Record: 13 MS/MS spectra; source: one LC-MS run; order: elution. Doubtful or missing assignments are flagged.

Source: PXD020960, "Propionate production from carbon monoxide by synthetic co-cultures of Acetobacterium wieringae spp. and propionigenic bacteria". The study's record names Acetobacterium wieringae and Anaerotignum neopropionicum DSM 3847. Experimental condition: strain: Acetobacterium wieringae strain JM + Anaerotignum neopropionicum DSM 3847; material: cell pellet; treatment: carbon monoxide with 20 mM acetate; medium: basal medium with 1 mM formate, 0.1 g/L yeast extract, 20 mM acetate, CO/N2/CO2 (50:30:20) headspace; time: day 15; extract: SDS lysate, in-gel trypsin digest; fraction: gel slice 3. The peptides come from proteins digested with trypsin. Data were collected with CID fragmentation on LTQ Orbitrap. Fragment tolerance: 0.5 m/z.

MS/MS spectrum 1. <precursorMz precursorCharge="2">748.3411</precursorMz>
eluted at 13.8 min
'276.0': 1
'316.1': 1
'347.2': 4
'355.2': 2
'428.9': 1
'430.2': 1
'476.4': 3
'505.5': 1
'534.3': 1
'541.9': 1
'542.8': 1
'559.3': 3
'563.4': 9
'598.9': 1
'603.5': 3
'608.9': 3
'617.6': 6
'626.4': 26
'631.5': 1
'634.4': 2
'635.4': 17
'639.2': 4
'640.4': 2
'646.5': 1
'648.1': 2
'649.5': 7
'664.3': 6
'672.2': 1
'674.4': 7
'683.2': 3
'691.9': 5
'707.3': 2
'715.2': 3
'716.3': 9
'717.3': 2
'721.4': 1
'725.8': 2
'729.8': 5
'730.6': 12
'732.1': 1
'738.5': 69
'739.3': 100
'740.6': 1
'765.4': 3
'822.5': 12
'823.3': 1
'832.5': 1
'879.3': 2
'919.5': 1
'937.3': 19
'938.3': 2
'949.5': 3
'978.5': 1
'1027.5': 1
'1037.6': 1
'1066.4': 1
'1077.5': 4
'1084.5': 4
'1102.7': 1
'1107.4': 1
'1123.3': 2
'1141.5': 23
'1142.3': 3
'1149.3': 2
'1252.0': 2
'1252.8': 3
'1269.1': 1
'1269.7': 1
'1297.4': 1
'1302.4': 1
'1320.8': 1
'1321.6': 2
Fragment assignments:
347.2	y(3) +GDR
476.4	y(4) +E
563.4	y(5) +S
664.3	y(6) +T
765.4	y(7) +T
822.5	y(8) +G
937.3	y(9) +N(+0.98)
1084.5	y(10) +M(+15.99)
1141.5	y(11) +G
635.4	y(12) 2+ +Q
691.9	y(13) 2+ +L
355.2	b(3) +ILQ
559.3	b(5) +GM(+15.99)
674.4	b(6) +N(+0.98)
1321.6	b(13)
626.4	y(12)-H2O 2+
739.3	prec-H2O 2+
823.3	y(8) M+1
938.3	y(9) M+1
1142.3	y(11) M+1
Peptide matches:
#1 ILQGM(+15.99)N(+0.98)GTTSEGDR [0.99]

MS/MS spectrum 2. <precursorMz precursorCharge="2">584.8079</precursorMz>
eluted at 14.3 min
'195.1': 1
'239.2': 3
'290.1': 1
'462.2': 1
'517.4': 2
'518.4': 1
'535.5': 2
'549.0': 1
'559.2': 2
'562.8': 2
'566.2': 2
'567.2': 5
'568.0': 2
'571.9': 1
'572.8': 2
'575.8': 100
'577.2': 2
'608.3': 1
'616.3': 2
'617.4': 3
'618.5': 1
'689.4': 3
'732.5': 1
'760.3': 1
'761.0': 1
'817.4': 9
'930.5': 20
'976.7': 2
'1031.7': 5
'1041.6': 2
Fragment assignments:
290.1	y(2) +DR
689.4	y(6)
817.4	y(8) +GA
930.5	y(9) +I
1031.7	y(10) +T
239.2	b(2) +HT
462.2	b(5)-H2O
575.8	prec-H2O 2+
Peptide matches:
#1 HTIGAANTIDR [0.99]

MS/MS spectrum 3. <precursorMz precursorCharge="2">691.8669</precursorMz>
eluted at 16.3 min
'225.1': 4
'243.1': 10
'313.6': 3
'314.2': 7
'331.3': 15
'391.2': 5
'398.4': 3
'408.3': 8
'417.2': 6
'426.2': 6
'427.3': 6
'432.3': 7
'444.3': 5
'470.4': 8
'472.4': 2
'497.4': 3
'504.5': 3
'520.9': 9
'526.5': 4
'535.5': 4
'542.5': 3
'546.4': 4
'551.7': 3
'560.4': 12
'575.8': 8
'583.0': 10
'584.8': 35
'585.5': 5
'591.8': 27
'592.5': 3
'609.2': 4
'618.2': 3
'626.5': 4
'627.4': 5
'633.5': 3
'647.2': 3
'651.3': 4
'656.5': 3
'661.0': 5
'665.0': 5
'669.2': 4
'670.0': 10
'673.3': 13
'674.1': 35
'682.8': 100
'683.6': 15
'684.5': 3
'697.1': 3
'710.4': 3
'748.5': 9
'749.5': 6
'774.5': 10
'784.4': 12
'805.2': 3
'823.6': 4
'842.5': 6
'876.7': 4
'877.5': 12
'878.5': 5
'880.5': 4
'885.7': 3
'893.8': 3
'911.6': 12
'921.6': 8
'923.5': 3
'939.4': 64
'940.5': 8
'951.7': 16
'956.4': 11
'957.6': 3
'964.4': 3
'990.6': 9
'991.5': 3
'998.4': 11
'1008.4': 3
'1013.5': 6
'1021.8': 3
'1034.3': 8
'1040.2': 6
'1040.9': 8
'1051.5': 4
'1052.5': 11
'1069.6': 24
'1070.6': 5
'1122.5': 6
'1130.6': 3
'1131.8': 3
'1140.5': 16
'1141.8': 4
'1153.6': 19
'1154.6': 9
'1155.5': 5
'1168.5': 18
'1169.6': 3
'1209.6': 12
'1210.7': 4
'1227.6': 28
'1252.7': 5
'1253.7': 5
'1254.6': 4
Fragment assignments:
243.1	y(2) +SH
314.2	y(3) +A
427.3	y(4) +I
627.4	y(6) +AE
939.4	y(9) +PSK
520.9	y(10) 2+ +T
1168.5	y(12) +GA
584.8	y(12) 2+
444.3	b(5)
956.4	b(10)
1069.6	b(11) +I
1140.5	b(12) +A
1227.6	b(13) +S
225.1	y(2)-H2O
609.2	y(6)-H2O
575.8	y(12)-H2O 2+
426.2	b(5)-H2O
1051.5	b(11)-H2O
1052.5	b(11)-NH3
1122.5	b(12)-H2O
1209.6	b(13)-H2O
682.8	prec-H2O 2+
940.5	y(9) M+1
1070.6	b(11) M+1
1169.6	y(12) M+1
Peptide matches:
#1 TLGATPSKAEIASH [0.99]

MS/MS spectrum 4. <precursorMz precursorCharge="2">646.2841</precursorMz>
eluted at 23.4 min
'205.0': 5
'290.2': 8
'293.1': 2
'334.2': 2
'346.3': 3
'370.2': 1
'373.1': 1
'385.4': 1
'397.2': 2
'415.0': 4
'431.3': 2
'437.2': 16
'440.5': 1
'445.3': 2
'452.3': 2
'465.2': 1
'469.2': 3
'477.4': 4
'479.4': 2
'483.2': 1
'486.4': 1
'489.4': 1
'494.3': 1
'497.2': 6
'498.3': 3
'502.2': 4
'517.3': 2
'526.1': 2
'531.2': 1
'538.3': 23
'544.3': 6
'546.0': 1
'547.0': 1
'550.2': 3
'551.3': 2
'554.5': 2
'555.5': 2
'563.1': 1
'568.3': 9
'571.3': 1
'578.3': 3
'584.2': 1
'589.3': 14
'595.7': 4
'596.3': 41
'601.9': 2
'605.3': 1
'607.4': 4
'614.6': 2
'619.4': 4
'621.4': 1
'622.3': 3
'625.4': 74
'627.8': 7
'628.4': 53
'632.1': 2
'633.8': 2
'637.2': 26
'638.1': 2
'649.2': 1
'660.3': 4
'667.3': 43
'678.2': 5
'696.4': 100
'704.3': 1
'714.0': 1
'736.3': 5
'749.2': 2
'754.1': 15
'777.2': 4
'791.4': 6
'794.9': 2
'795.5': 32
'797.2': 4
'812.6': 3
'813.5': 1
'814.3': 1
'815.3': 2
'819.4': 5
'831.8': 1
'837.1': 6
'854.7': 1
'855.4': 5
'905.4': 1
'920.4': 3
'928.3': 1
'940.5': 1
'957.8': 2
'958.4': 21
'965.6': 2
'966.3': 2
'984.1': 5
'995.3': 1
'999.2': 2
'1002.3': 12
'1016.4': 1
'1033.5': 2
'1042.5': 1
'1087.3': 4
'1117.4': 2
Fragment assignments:
290.2	y(2) +DR
437.2	y(3) +M(+15.99)
538.3	y(4) +T
625.4	y(5) +S
696.4	y(6) +A
795.5	y(7) +V
958.4	y(8) +Y
544.3	y(9) 2+ +E
205.0	b(2) +GF
334.2	b(3) +E
497.2	b(4) +Y
596.3	b(5) +V
667.3	b(6) +A
754.1	b(7) +S
855.4	b(8) +T
1002.3	b(9) +M(+15.99)
1117.4	b(10) +D
607.4	y(5)-H2O
678.2	y(6)-H2O
578.3	b(5)-H2O
736.3	b(7)-H2O
469.2	a(4)
568.3	a(5)
637.2	prec-H2O 2+
498.3	b(4) M+1
Peptide matches:
#1 GFEYVASTM(+15.99)DR [0.99]

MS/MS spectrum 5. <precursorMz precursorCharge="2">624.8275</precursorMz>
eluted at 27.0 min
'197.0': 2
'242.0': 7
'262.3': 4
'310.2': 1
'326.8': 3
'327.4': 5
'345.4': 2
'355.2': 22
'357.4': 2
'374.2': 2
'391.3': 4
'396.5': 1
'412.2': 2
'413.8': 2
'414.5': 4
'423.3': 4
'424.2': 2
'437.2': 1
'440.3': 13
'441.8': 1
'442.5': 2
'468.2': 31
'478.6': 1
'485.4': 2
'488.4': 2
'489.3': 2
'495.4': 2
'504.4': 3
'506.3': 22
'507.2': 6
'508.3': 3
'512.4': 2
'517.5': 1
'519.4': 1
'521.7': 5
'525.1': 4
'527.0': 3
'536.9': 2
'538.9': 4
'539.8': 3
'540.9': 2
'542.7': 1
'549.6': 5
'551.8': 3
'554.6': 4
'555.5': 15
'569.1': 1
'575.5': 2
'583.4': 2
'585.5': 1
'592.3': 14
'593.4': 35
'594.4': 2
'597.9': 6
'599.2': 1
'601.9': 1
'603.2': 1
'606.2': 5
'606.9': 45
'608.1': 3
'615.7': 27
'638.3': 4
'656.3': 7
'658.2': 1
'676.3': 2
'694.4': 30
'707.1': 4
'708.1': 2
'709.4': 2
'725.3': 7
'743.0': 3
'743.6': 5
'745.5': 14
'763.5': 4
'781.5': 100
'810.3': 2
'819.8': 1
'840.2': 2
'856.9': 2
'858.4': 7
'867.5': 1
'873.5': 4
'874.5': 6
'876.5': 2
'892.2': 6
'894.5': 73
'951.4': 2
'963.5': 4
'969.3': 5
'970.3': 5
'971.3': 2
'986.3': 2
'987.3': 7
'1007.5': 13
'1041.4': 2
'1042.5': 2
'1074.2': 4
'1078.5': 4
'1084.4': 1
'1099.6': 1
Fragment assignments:
262.3	y(2) +SR
506.3	y(4) +DE
593.4	y(5) +S
694.4	y(6) +T
781.5	y(7) +S
894.5	y(8) +I
1007.5	y(9) +I
1078.5	y(10) +A
242.0	b(3) +GLA
355.2	b(4) +I
468.2	b(5) +I
555.5	b(6) +S
656.3	b(7) +T
743.6	b(8) +S
858.4	b(9) +D
374.2	y(3)-NH3
638.3	b(7)-H2O
440.3	a(5)
615.7	prec-H2O 2+
507.2	y(4) M+1
594.4	y(5) M+1
Peptide matches:
#1 GLAIISTSDESR [0.99]

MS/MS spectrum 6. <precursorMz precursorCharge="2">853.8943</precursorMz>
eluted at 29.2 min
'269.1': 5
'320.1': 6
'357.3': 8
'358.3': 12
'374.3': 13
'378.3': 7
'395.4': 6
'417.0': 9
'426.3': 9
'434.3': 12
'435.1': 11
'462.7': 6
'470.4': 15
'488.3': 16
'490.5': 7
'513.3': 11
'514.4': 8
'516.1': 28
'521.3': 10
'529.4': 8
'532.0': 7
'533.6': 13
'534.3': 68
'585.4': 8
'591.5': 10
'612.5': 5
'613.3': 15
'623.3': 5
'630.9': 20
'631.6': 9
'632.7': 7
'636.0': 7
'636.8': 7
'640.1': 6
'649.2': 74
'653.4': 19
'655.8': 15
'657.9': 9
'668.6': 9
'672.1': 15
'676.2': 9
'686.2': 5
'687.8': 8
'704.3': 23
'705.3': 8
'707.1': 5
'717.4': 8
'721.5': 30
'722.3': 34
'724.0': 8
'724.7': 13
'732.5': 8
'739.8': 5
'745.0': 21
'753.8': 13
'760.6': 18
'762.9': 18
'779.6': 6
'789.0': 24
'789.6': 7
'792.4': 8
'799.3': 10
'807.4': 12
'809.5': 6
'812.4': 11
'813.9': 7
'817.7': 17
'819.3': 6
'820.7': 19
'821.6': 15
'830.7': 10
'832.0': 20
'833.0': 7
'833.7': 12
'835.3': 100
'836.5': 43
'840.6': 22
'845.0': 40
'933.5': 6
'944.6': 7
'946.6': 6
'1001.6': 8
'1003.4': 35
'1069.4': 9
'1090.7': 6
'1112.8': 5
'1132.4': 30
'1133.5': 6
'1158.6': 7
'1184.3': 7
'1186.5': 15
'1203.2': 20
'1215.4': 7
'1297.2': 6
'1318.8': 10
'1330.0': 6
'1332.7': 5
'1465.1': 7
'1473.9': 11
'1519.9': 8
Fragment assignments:
1003.4	y(9)
1132.4	y(10) +E
753.8	y(14) 2+
704.3	b(7)
1186.5	y(11)-NH3
686.2	b(7)-H2O
1184.3	b(11)-H2O
676.2	a(7)
845.0	prec-H2O 2+
705.3	b(7) M+1
1133.5	y(10) M+1
Peptide matches:
#1 SISDTAEYGDYITGSK [0.85]

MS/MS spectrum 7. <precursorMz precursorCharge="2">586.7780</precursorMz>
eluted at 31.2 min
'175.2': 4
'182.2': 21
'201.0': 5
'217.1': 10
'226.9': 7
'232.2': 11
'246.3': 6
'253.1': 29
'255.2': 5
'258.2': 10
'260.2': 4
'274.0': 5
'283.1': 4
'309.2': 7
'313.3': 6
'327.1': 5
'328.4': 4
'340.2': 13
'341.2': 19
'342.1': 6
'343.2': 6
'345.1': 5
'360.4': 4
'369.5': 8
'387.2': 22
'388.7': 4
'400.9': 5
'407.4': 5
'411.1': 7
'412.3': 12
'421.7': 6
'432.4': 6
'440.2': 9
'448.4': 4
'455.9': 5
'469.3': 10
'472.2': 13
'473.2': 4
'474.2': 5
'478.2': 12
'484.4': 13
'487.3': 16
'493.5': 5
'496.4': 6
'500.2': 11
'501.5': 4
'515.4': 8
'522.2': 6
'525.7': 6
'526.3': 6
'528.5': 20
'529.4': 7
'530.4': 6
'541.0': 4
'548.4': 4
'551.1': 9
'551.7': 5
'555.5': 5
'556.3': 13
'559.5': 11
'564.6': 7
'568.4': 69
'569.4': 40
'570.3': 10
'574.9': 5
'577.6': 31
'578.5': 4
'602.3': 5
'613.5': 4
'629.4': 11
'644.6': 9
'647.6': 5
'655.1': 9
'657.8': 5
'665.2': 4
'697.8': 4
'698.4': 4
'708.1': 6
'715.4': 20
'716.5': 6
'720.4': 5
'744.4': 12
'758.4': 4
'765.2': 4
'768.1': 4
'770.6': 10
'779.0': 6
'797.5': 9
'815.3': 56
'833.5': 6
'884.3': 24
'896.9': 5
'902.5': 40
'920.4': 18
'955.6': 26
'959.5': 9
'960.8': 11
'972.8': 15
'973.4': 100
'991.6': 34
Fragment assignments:
182.2	y(1) +Y
253.1	y(2) +A
340.2	y(3) +S
411.1	y(4) +A
526.3	y(5) +D
655.1	y(6) +E
833.5	b(7)
920.4	b(8) +S
991.6	b(9) +A
387.2	b(3)-H2O
629.4	b(5)-H2O
744.4	b(6)-H2O
815.3	b(7)-H2O
902.5	b(8)-H2O
973.4	b(9)-H2O
577.6	prec-H2O 2+
Peptide matches:
#1 EFKLEDASAY [0.99]

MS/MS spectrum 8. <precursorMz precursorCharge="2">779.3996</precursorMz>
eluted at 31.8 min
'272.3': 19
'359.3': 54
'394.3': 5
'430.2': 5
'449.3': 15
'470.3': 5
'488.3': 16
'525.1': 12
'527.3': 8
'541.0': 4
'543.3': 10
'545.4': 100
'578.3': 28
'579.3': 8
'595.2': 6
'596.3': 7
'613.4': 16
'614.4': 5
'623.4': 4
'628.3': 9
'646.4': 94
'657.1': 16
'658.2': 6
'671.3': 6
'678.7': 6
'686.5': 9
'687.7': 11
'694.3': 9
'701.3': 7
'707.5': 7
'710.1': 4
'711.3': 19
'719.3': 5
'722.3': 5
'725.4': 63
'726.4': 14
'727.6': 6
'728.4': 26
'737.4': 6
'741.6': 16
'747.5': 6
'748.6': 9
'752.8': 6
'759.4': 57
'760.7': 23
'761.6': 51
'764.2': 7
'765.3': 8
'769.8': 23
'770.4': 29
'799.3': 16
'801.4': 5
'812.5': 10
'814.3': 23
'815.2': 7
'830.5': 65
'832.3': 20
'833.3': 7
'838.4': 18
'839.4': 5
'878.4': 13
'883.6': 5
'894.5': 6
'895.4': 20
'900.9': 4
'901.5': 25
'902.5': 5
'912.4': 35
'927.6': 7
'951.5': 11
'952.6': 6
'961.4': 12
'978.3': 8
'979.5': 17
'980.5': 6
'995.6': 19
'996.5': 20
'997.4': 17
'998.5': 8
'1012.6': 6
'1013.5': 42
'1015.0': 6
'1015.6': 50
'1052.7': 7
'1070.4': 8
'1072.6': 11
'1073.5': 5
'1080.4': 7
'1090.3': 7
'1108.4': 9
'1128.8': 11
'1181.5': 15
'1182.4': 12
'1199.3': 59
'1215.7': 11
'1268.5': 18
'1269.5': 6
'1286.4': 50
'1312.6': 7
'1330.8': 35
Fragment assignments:
272.3	y(2) +PR
359.3	y(3) +S
488.3	y(4) +E
545.4	y(5) +G
646.4	y(6) +T
759.4	y(7) +L
830.5	y(8) +A
901.5	y(9) +A
1015.6	y(10) +N
1128.8	y(11) +L
1215.7	y(12) +S
1330.8	y(13) +D
430.2	b(4)
543.3	b(5) +L
728.4	b(7) +NA
799.3	b(8) +A
912.4	b(9) +L
1013.5	b(10) +T
1070.4	b(11) +G
470.3	y(4)-H2O
527.3	y(5)-H2O
628.3	y(6)-H2O
812.5	y(8)-H2O
883.6	y(9)-H2O
1312.6	y(13)-H2O
711.3	b(7)-NH3
894.5	b(9)-H2O
895.4	b(9)-NH3
995.6	b(10)-H2O
996.5	b(10)-NH3
1052.7	b(11)-H2O
1181.5	b(12)-H2O
1268.5	b(13)-H2O
657.1	b(6) or y(13)-H2O 2+
770.4	prec-H2O 2+
902.5	y(9) M+1
1182.4	b(12)-H2O M+1
1269.5	b(13)-H2O M+1
Peptide matches:
#1 NIDSLNAALTGESPR [0.99]

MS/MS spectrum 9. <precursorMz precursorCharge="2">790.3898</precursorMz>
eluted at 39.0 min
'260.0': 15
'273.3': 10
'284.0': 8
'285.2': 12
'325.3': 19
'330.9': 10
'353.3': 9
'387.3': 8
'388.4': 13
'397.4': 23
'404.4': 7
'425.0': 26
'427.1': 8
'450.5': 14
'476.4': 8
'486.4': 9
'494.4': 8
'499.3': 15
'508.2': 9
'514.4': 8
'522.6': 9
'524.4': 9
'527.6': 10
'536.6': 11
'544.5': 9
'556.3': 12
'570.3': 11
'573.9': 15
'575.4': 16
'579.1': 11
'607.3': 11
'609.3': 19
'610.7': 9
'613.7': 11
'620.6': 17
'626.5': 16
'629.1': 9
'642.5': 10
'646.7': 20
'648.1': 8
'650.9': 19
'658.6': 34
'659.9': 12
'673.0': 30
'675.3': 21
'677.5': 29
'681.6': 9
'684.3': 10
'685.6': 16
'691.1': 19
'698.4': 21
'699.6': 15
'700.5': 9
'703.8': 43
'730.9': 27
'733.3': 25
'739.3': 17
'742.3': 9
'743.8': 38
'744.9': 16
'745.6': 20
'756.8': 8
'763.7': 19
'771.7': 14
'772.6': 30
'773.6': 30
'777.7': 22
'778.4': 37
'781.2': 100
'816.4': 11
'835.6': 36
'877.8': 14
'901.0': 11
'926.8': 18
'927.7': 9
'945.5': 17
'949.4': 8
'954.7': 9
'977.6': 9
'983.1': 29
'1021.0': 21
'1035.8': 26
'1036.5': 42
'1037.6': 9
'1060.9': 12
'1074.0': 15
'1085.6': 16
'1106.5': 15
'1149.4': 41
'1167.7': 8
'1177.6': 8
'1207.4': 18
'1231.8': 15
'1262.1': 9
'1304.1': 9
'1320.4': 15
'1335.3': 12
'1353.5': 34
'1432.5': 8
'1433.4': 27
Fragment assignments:
835.6	y(7)
949.4	y(8) +N
1036.5	y(9) +S
1167.7	y(10) +M
1353.5	y(12) +DA
677.5	y(12) 2+
745.6	b(7)
1207.4	b(11)
945.5	b(9)-H2O
781.2	prec-H2O 2+
1037.6	y(9) M+1
Peptide matches:
#1 IIDAMSNMSDEILK [0.99]

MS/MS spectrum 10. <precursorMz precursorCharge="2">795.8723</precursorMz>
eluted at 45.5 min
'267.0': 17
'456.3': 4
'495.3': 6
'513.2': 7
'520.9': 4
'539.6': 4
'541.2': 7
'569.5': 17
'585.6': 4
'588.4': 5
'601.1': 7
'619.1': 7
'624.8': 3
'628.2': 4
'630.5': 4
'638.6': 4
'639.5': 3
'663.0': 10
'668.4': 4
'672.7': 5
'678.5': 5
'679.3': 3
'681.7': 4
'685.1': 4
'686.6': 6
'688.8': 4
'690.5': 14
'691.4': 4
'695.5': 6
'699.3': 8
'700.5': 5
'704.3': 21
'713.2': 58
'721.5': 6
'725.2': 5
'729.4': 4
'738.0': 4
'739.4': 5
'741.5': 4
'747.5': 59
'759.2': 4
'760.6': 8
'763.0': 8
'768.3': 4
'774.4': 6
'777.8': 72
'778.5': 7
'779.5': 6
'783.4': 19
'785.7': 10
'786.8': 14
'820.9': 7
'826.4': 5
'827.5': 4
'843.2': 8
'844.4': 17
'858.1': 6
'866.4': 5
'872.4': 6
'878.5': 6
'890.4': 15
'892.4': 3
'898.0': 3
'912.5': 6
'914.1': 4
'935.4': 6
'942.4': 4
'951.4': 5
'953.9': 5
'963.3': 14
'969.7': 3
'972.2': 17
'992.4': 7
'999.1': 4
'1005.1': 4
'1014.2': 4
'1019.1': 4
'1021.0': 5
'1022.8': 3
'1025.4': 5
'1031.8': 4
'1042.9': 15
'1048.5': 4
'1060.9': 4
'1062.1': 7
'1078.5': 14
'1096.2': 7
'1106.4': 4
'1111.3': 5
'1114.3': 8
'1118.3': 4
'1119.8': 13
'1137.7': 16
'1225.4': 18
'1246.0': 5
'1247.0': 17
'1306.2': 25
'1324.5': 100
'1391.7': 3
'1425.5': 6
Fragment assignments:
267.0	y(2) +TF
513.2	y(4) +FV
628.2	y(5) +D
844.4	y(7) +SE
972.2	y(8) +Q
1114.3	y(10) +AA
619.1	b(6)
747.5	b(7) +Q
963.3	b(9) +SE
1078.5	b(10) +D
1225.4	b(11) +F
1324.5	b(12) +V
1425.5	b(13) +T
1025.4	y(9)-H2O
601.1	b(6)-H2O
786.8	prec-H2O 2+
Peptide matches:
#1 IFSEAAQSEDFVTF [0.99]

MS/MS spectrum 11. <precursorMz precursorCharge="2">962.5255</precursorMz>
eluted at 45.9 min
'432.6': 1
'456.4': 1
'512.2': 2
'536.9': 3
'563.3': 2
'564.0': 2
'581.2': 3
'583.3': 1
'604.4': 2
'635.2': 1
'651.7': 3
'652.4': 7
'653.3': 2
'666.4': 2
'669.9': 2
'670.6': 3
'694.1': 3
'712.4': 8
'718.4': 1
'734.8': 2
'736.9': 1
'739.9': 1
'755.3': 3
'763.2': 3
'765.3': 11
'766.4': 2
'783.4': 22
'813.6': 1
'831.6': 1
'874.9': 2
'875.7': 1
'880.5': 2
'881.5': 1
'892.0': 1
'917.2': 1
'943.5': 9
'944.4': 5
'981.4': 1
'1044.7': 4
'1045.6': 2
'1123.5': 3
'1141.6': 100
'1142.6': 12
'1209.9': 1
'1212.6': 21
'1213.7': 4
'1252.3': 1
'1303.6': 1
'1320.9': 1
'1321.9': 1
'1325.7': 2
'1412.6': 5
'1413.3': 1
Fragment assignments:
604.4	y(6)
943.5	y(9) +PEI
1141.6	y(11) +PT
1212.6	y(12) +A
1412.6	y(14) +SL
712.4	b(7)
783.4	b(8) +A
880.5	b(9) +P
1123.5	y(11)-H2O
581.2	b(6)-H2O
765.3	b(8)-H2O
881.5	b(9) M+1
944.4	y(9) M+1
1142.6	y(11) M+1
1213.7	y(12) M+1
Peptide matches:
#1 GILDLSLAPTPEIGDSVAR [0.99]

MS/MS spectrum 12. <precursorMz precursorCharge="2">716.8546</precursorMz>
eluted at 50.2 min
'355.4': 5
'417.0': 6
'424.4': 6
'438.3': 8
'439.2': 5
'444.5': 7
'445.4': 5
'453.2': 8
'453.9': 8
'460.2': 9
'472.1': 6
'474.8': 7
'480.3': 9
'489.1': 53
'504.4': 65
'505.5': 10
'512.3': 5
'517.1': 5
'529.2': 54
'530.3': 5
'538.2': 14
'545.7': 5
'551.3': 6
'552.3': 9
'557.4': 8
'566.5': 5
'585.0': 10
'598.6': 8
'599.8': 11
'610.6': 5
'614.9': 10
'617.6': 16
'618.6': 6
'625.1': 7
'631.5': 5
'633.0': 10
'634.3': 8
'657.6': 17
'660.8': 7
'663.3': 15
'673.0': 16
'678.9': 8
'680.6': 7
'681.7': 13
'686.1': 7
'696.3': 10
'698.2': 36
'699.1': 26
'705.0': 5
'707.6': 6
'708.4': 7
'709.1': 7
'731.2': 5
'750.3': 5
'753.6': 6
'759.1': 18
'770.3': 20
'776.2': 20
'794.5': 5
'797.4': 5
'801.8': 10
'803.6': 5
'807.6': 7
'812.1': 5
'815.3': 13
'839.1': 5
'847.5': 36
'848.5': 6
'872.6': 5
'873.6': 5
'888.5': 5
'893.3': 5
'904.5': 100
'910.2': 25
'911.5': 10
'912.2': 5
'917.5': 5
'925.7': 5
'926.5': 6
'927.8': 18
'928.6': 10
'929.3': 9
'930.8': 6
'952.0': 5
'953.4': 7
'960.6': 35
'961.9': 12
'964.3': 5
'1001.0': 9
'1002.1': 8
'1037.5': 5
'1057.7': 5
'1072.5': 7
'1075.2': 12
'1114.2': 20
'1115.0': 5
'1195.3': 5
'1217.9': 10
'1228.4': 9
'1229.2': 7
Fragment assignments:
529.2	y(4)
770.3	y(6) +LQ
663.3	b(6)
776.2	b(7) +L
904.5	b(8) +Q
1228.4	b(11) +PIN
530.3	y(4) M+1
1229.2	b(11) M+1
Peptide matches:
#1 MGM(+15.99)EVVLQPINW [0.85]
#2 M(+15.99)GMEVVLQPINW [0.15]
The fragments leave the site open.

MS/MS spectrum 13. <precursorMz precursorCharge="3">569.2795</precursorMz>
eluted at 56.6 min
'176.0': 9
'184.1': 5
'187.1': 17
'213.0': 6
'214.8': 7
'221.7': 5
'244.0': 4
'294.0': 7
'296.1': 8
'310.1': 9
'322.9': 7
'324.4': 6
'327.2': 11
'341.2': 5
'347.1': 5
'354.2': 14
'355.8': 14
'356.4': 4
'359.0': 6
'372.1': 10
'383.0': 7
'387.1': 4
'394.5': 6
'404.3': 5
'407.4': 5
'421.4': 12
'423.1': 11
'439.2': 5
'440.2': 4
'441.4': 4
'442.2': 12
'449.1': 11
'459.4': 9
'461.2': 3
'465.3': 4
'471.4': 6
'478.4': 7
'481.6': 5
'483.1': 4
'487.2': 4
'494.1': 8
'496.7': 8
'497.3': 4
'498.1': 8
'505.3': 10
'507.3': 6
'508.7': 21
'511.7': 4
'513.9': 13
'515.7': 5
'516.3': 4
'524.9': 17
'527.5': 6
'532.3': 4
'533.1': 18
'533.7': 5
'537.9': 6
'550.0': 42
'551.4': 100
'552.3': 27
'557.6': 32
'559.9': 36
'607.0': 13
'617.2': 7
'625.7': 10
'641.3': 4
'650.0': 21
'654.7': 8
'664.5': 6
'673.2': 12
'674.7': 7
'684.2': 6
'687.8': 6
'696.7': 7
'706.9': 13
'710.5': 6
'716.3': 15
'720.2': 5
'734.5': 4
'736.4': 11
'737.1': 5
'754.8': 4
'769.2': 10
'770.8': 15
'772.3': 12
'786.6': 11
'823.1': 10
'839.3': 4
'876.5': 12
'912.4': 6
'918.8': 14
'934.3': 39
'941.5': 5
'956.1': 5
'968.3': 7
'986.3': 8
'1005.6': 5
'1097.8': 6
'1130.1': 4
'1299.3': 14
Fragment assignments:
294.0	y(2) +QM(+15.99)
607.0	y(5) +EAI
720.2	y(6) +L
934.3	y(8) +DV
559.9	b(5)
673.2	b(6) +L
772.3	b(7) +V
986.3	b(9) +DV
494.1	b(9) 2+
550.0	b(10) 2+ +L
1299.3	b(12) +EA
650.0	b(12) 2+
706.9	b(13) 2+ +I
770.8	b(14) 2+ +Q
Peptide matches:
#1 GMQDQLVDVLEAIQM(+15.99) [0.80]